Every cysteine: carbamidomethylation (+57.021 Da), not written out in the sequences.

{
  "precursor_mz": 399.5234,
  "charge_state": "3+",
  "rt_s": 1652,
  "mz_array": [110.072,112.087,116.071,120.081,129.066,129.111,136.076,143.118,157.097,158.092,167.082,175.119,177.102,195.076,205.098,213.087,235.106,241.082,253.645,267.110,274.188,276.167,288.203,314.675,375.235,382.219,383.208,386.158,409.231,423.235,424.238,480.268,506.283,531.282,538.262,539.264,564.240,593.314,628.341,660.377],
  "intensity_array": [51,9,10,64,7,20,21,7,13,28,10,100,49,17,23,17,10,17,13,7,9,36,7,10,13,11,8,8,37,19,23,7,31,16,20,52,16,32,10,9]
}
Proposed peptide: REYDEETVR
Assignment confidence: 0.99
PTMs: none
Precursor mass error: +1.2 ppm
Explained intensity: 23%
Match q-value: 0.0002
Protein match: NAD kinase 2, mitochondrial (NADK2, Q4G0N4)
Organism: Homo sapiens
Precursor neutral mass: 1195.548 Da
Assignments: y1 175.12 | y1-NH3 158.09 | Y immonium 136.08 | b4 564.24 | y3 375.24 | R-NH3 immonium 112.09 | y2 274.19

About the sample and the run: The sample originates from Homo sapiens. The peptides come from proteins digested with trypsin. Instrument and fragmentation method: Q Exactive HF, HCD.